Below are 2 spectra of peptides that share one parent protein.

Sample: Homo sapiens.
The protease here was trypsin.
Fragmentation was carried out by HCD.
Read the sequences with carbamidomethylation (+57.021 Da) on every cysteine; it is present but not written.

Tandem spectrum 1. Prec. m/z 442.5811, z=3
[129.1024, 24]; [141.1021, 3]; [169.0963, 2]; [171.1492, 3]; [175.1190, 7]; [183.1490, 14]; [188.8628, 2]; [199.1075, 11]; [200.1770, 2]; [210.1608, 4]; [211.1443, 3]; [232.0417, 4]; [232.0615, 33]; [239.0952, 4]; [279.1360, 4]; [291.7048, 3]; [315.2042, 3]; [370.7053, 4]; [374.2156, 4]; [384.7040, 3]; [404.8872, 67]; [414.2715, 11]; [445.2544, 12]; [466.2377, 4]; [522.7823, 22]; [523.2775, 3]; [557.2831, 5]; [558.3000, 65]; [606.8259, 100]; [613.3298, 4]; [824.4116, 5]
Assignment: LPALRGSGEAAQR, 0.99
Fragment assignments:
internal PA-CO: 141.1021
internal PA: 169.0963
y1: 175.1190
a2: 183.1490
b2: 211.1443
y5-NH3++: 279.1360
y3: 374.2156
y12+++: 404.8872
y4: 445.2544
y9++: 466.2377
y10++: 522.7823
y11++: 558.3000
y12++: 606.8259

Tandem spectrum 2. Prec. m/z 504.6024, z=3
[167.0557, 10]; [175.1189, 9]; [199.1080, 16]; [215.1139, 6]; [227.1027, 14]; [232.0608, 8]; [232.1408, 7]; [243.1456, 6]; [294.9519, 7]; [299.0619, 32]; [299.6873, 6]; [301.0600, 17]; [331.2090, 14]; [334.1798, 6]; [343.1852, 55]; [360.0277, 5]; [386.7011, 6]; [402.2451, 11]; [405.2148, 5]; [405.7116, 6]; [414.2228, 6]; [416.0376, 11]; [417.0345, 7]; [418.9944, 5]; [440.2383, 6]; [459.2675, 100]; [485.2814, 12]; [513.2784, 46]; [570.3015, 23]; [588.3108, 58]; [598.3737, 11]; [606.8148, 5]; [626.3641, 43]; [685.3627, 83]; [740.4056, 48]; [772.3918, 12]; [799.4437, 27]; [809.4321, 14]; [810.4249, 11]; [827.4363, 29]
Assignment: DGRALINSPEGAVGR, 0.99
Fragment assignments:
y1: 175.1189
internal PE-CO: 199.1080
y2-NH3: 215.1139
internal PE: 227.1027
y2: 232.1408
y3: 331.2090
y7-H2O++: 334.1798
y7++: 343.1852
y8++: 386.7011
y4: 402.2451
b8-H2O++: 405.2148
b8-NH3++: 405.7116
b8++: 414.2228
y5: 459.2675
a5: 485.2814
b5: 513.2784
y6-H2O: 570.3015
y6: 588.3108
b6: 626.3641
y7: 685.3627
b7: 740.4056
y8: 772.3918
a8: 799.4437
b8-H2O: 809.4321
b8: 827.4363

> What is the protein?
Deoxyribonuclease-2-alpha (DNASE2, O00115).

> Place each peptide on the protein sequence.
LPALRGSGEAAQR (35-47), DGRALINSPEGAVGR (63-77).

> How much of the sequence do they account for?
Coverage by residue: 28 of 360 (8%).